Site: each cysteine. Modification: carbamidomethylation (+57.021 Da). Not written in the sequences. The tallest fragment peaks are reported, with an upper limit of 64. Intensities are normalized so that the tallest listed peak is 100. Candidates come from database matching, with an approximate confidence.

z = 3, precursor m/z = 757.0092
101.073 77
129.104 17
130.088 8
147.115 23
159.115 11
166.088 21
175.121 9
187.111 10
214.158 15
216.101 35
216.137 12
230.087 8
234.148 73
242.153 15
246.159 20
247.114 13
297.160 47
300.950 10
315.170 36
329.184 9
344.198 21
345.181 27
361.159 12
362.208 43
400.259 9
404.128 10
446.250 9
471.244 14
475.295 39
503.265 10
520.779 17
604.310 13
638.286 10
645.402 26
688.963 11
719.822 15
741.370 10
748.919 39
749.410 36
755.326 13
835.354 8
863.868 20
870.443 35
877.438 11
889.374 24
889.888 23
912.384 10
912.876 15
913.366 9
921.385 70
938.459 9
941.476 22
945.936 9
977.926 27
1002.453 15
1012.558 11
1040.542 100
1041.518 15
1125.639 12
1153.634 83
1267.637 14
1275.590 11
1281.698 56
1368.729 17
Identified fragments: {"175.121": "y1", "246.159": "y2", "503.265": "y4", "604.310": "y5", "741.370": "y6", "1002.453": "y8", "638.286": "y10^2+", "719.822": "y11^2+", "835.354": "y13^2+", "863.868": "y14^2+", "921.385": "y15^2+", "977.926": "y16^2+", "187.111": "b2", "315.170": "b3", "938.459": "y8-CH4SO", "912.384": "y15-H2O^2+", "912.876": "y15-NH3^2+", "297.160": "b3-H2O", "159.115": "a2", "329.184": "int(SQI)", "404.128": "int(N[Deamidated]GCA)", "101.073": "Imm-Q"}
What it could be:
#1 VSQIN[Deamidated]GCAYCINM[Oxidation]HTQEAR [high, 99%]
Mods: deamidation on N5 and oxidation on M13 | Elemental formula: C91H145N29O33S3 | Error: +14.8 ppm | Matched intensity: 31% | Backbone bonds with an ion: 13 of 18 | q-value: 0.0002

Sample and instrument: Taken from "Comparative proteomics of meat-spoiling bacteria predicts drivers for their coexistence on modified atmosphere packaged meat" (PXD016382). Recorded for this sample: material: bacterial cells; medium: meat simulation medium; time: exponential growth phase. Digestion: trypsin. Setup: Q Exactive HF-X, HCD.